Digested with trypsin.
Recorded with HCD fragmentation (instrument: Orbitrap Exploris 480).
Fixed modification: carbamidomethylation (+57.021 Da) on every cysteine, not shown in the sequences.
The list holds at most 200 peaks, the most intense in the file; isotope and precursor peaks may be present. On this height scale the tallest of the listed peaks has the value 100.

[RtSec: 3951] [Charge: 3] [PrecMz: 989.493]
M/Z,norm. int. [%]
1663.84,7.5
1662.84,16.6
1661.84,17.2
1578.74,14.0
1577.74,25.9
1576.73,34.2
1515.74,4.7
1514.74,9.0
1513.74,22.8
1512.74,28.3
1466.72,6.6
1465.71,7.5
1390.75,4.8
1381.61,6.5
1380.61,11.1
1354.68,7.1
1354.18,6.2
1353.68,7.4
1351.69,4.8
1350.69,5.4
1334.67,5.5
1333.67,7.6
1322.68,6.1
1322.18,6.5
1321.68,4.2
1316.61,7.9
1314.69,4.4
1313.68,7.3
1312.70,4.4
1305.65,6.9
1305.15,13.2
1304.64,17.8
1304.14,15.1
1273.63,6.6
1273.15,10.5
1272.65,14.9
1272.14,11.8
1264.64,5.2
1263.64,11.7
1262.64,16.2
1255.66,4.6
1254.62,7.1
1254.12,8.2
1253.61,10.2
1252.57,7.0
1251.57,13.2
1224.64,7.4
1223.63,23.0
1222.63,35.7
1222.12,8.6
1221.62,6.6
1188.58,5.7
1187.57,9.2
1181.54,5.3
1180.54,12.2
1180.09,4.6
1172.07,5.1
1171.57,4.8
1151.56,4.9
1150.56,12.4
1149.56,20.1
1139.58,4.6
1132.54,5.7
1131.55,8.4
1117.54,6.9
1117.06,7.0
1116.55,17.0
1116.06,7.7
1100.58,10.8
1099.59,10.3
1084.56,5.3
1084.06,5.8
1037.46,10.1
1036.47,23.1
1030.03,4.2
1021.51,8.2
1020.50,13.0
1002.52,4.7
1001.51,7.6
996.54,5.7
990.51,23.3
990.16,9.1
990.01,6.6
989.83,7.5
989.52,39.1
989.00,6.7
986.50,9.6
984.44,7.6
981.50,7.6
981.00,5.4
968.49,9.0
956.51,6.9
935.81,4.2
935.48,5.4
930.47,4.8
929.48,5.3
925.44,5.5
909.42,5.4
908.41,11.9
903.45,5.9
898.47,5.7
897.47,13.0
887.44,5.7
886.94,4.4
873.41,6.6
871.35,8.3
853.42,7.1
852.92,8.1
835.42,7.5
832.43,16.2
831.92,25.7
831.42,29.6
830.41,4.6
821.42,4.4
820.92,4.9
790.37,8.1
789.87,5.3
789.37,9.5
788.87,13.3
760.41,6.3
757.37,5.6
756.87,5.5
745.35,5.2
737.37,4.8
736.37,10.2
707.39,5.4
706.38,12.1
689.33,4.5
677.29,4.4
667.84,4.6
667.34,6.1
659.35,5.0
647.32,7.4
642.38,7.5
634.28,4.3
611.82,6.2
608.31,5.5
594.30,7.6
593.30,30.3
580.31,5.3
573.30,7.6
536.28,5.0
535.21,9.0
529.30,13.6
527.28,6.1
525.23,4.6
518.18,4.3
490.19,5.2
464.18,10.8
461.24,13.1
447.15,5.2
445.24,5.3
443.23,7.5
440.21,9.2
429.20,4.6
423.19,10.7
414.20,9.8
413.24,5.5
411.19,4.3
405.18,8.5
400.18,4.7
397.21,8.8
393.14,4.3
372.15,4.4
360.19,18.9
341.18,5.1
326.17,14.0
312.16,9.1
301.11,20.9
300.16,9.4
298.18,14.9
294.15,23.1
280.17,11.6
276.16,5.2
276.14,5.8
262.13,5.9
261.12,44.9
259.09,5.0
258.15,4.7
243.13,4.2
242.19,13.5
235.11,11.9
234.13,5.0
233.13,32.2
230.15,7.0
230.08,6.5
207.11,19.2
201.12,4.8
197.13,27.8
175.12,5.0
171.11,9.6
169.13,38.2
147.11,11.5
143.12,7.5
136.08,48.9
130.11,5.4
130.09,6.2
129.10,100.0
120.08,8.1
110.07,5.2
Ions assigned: 147.11: y1; 294.15: y2; 423.19: y3; 536.28: y4; 593.30: y5; 706.38: y6; 835.42: y7; 1020.50: y9; 1180.54: y10; 1251.57: y11; 1380.61: y12; 1576.73: y14; 788.87: y14 2+; 852.92: y15 2+; 1030.03: y18 2+; 1116.06: y20 2+; 1180.09: y21 2+; 1253.61: y22 2+; 1304.14: y23 2+; 1353.68: y24 2+; 261.12: b2; 360.19: b3; 461.24: b4; 608.31: b5; 736.37: b6; 908.41: b8; 1036.47: b9; 1149.56: b10; 1262.64: b11; 1390.75: b12; 129.10: y1-H2O; 130.09: y1-NH3; 230.15: y2-CH4SO; 276.14: y2-H2O; 405.18: y3-H2O; 529.30: y5-CH4SO; 642.38: y6-CH4SO; 956.51: y9-CH4SO; 1187.57: y11-CH4SO; 1316.61: y12-CH4SO; 1512.74: y14-CH4SO; 756.87: y14-CH4SO 2+; 820.92: y15-CH4SO 2+; 1084.06: y20-CH4SO 2+; 1171.57: y21-NH3 2+; 1221.62: y22-CH4SO 2+; 1272.14: y23-CH4SO 2+; 1321.68: y24-CH4SO 2+; 443.23: b4-H2O; 1131.55: b10-H2O; 1132.54: b10-NH3; 233.13: a2; 580.31: a5; 143.12: internal IG-CO; 169.13: internal PV-CO; 171.11: internal IG; 197.13: internal PV; 201.12: internal VT; 242.19: internal LK; 243.13: internal EI; 280.17: internal PVT-H2O; 298.18: internal PVT; 300.16: internal VEA; 301.11: internal QGD; 326.17: internal PVE; 397.21: internal PVEA; 413.24: internal EIGL; 414.20: internal GDQI; 445.24: internal PVTF; 573.30: internal PVTFQ; 120.08: immonium F; 136.08: immonium Y; 130.11: y1-H2O iso1; 234.13: a2 iso1; 262.13: b2 iso1; 594.30: y5 iso1; 707.39: y6 iso1; 737.37: b6 iso1; 757.37: y14-CH4SO 2+ iso1; 789.37: y14 2+ iso1; 789.87: y14 2+ iso2; 790.37: y14 2+ iso3; 821.42: y15-CH4SO 2+ iso1; 853.42: y15 2+ iso1; 909.42: b8 iso1; 1021.51: y9 iso1; 1084.56: y20-CH4SO 2+ iso1; 1150.56: b10 iso1; 1151.56: b10 iso2; 1172.07: y21-NH3 2+ iso1; 1181.54: y10 iso1; 1188.58: y11-CH4SO iso1; 1222.12: y22-CH4SO 2+ iso1; 1252.57: y11 iso1; 1254.12: y22 2+ iso1; 1254.62: y22 2+ iso2; 1263.64: b11 iso1; 1264.64: b11 iso2; 1272.65: y23-CH4SO 2+ iso1; 1273.15: y23-CH4SO 2+ iso2; 1304.64: y23 2+ iso1; 1305.15: y23 2+ iso2; 1305.65: y23 2+ iso3; 1322.18: y24-CH4SO 2+ iso1; 1322.68: y24-CH4SO 2+ iso2; 1354.18: y24 2+ iso1; 1354.68: y24 2+ iso2; 1381.61: y12 iso1; 1513.74: y14-CH4SO iso1; 1514.74: y14-CH4SO iso2; 1515.74: y14-CH4SO iso3; 1577.74: y14 iso1; 1578.74: y14 iso2
Suggested sequence: YPVTFQGDQILKPVEACGQEIGLEM[Oxidation]K, probability 0.98
Molecular formula: C131H208N32O42S2
Theoretical neutral mass: 2965.4565 Da
Matched intensity: 64%
Bonds covered: 21 of 25
Measured neutral mass: 2965.457 Da